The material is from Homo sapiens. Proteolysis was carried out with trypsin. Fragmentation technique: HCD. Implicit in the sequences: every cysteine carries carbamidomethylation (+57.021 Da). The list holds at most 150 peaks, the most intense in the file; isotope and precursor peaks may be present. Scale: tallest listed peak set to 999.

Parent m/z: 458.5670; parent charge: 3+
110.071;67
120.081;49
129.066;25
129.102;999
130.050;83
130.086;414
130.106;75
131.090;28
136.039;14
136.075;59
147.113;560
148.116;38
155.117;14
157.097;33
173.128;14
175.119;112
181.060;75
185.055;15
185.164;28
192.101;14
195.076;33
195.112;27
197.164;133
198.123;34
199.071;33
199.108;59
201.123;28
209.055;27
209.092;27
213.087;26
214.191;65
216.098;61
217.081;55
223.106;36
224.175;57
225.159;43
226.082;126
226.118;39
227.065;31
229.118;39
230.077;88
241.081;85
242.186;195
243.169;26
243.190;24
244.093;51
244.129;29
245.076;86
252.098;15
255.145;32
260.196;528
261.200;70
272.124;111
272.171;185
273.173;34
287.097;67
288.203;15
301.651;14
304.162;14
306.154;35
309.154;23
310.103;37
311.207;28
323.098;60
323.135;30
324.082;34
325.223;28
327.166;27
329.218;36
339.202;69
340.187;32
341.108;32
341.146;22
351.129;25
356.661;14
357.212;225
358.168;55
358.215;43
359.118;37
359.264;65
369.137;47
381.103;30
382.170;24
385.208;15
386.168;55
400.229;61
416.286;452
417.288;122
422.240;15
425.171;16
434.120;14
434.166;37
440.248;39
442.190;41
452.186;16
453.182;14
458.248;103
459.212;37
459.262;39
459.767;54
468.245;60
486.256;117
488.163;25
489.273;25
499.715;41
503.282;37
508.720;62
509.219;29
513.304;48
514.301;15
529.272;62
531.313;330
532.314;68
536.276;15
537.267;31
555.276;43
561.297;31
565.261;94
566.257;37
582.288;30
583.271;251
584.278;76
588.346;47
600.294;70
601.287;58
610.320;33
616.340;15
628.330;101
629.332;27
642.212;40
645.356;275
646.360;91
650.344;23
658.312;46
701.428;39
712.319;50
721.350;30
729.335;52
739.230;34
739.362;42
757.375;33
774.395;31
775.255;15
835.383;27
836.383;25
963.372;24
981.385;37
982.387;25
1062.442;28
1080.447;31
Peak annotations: 147.113 = y1, 260.196 = y2, 359.264 = y3, 416.286 = y4, 531.313 = y5, 645.356 = y6, 774.395 = y7, 242.186 = b2, 357.212 = b3, 486.256 = b4, 600.294 = b5, 729.335 = b6, 129.102 = y1-H2O, 130.086 = y1-NH3, 243.169 = y2-NH3, 628.330 = y6-NH3, 757.375 = y7-NH3, 224.175 = b2-H2O, 225.159 = b2-NH3, 339.202 = b3-H2O, 340.187 = b3-NH3, 468.245 = b4-H2O, 582.288 = b5-H2O, 583.271 = b5-NH3, 712.319 = b6-NH3, 356.661 = b6-NH3++, 214.191 = a2, 329.218 = a3, 157.097 = internal GV, 201.123 = internal ID-CO, 216.098 = internal EN-CO, 217.081 = internal DE-CO, 226.082 = internal EN-H2O, 227.065 = internal DE-H2O, 229.118 = internal ID, 230.077 = internal NN(deam), 244.093 = internal EN, 245.076 = internal DE, 272.124 = internal N(deam)GV, 287.097 = internal NN(deam)G, 341.108 = internal DEN-H2O, 359.118 = internal DEN, 385.208 = internal N(deam)GVL, 386.168 = internal NN(deam)GV, 488.163 = internal DENE, 130.106 = y1-H2O iso1, 131.090 = y1-NH3 iso1, 148.116 = y1 iso1, 243.190 = b2 iso1, 261.200 = y2 iso1, 358.215 = b3 iso1, 417.288 = y4 iso1, 532.314 = y5 iso1, 584.278 = b5-NH3 iso1, 629.332 = y6-NH3 iso1, 646.360 = y6 iso1
Top hit: KIDENENN(deam)GVLK
Assignment confidence: firm, 99%
PTMs: deamidation on N8 | Elemental formula: C57H96N16O23 | Calculated monoisotopic mass: 1372.6834 Da | Error: -3.1 ppm